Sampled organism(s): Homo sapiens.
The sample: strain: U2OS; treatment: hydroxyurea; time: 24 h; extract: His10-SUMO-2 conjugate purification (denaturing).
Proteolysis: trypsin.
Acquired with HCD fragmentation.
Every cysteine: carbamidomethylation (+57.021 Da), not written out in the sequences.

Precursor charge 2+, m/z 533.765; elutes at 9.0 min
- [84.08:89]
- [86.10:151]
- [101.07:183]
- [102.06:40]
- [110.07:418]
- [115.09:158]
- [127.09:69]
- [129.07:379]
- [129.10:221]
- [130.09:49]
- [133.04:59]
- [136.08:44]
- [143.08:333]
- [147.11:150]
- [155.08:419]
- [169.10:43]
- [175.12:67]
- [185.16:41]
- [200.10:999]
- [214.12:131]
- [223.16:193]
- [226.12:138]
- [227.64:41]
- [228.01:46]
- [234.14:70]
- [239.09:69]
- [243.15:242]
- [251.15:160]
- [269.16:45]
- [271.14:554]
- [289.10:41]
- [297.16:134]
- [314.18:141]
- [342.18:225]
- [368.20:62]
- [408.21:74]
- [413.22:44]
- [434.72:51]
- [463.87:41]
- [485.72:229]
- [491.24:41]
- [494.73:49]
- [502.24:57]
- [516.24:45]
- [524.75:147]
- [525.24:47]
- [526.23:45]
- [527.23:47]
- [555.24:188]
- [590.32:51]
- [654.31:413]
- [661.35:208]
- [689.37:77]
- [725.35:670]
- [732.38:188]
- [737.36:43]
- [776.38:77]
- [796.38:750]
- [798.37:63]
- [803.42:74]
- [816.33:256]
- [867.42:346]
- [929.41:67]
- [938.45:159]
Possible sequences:
1. GAAAAAVM[Oxidation]SSSK, probability 99%
PTMs: oxidation on M8
Chemical formula: C42H75N13O17S
Explained intensity: 64%
From protein: Histone deacetylase complex subunit SAP130 (SAP130, Q9H0E3)
Residues: 233-244
Observed mass: 1065.515 Da
Order taken from the database: G1-A2
Identified fragments:
b3: 200.10
y8: 796.38
y7: 725.35
b4: 271.14
y6: 654.31
b2: 129.07
y9: 867.42
internal AA: 143.08
a4: 243.15
b5: 342.18
y1-18: 129.10
y7-64: 661.35
y8-64: 732.38
y5: 555.24
a2: 101.07
internal AA-28: 115.09
y1: 147.11
a5: 314.18
internal AAA: 214.12
Imm-K-17: 84.08
y4: 408.21
y2: 234.14
y6-64: 590.32
y1-17: 130.09
b6: 413.22
y5-64: 491.24